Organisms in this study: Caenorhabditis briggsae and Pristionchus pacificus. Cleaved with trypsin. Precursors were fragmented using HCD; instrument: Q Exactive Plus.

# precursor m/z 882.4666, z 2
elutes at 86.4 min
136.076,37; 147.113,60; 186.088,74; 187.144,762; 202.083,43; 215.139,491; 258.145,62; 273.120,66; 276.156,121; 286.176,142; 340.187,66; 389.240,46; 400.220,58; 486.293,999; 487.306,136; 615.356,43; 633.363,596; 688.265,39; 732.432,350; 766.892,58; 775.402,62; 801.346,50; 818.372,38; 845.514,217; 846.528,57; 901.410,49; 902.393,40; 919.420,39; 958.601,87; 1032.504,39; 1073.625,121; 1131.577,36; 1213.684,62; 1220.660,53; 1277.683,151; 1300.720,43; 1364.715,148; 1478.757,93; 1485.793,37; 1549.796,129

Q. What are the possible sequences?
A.
1. TIANSGM(+15.99)DLIVFPLEK - almost certain, 99%

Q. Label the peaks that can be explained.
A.
| m/z | ion |
|---|---|
| 486.293 | y4 |
| 187.144 | a2 |
| 633.363 | y5 |
| 215.139 | b2 |
| 732.432 | y6 |
| 845.514 | y7 |
| 1277.683 | y11 |
| 1364.715 | y12 |
| 286.176 | b3 |
| 1549.796 | y14 |
| 1073.625 | y9 |
| 276.156 | y2 |
| 1478.757 | y13 |
| 958.601 | y8 |
| 186.088 | internal AN |
| 273.120 | internal ANS |
| 340.187 | internal PLE |
| 775.402 | y14^2 |
| 1213.684 | y11-64 |
| 258.145 | y2-18 |
| 147.113 | y1 |
| 766.892 | y14-17^2 |
| 400.220 | b4 |
| 1220.660 | y10 |
| 901.410 | b9-18 |
| 389.240 | y3 |
| 615.356 | y5-18 |
| 202.083 | internal NS |
| 1300.720 | y12-64 |
| 902.393 | b9-17 |
| 1032.504 | b10 |
| 919.420 | b9 |
| 1485.793 | y14-64 |
| 1131.577 | b11 |